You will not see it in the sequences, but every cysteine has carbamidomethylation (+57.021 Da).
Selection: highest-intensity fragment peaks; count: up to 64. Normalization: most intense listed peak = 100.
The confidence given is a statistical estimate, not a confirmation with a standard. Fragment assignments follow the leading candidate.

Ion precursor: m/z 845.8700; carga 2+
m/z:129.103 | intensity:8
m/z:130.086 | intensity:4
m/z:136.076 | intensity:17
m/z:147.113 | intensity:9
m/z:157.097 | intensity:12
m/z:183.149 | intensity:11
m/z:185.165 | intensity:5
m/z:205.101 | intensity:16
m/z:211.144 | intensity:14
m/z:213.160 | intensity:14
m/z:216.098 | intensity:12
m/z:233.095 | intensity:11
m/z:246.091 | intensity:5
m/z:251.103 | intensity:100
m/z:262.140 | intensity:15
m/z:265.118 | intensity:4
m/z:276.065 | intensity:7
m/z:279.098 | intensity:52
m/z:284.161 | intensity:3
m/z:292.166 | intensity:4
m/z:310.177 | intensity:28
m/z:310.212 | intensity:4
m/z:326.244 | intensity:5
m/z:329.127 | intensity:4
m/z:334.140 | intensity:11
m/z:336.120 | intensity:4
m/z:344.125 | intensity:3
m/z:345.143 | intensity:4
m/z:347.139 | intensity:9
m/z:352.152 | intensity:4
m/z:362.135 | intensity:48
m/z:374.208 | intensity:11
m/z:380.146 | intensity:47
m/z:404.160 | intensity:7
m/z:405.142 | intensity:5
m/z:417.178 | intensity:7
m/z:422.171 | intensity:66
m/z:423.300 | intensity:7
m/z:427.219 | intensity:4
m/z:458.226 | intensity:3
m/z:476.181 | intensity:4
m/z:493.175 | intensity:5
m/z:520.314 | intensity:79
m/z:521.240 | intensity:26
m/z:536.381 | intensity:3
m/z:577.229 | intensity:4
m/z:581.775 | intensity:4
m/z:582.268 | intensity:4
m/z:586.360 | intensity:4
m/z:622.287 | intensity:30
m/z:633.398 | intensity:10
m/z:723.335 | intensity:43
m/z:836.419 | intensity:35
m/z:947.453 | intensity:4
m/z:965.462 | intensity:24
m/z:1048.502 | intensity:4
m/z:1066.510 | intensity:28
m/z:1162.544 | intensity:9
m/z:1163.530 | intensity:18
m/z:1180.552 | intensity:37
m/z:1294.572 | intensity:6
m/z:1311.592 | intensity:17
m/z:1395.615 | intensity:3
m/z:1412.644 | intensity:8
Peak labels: 129.103 [y1-H2O], 130.086 [y1-NH3], 136.076 [immonium Y], 147.113 [y1], 205.101 [TM-CO internal], 216.098 [NT internal], 233.095 [TM internal], 246.091 [MN internal], 251.103 [a2], 262.140 [y2], 265.118 [YT internal], 276.065 [CD internal], 279.098 [b2], 329.127 [TMN-H2O internal], 345.143 [NTE internal], 347.139 [TMN internal], 352.152 [a3], 362.135 [b3-H2O], 380.146 [b3], 404.160 [y3-H2O], 405.142 [y3-NH3], 422.171 [y3], 458.226 [NTEL internal], 476.181 [MNTE internal], 493.175 [b4-H2O], 521.240 [y4], 581.775 [y10-H2O++], 582.268 [y10-NH3++], 622.287 [y5], 723.335 [y6], 836.419 [y7], 947.453 [y8-H2O], 965.462 [y8], 1048.502 [y9-H2O], 1066.510 [y9], 1162.544 [y10-H2O], 1163.530 [y10-NH3], 1180.552 [y10], 1294.572 [y11-NH3], 1311.592 [y11], 1395.615 [y12-NH3], 1412.644 [y12]
Peptide: DYTMNTELTTVCDK, high, 99%
Modified residues: only the fixed ones
Chemical formula: C69H111N17O28S2
Theoretical neutral mass: 1689.7226 Da
Intensity explained: 76%
Bonds covered: 12 of 13
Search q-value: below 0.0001
Neutral mass: 1689.725 Da

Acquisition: For digestion, trypsin was used. MS/MS fragmentation: HCD.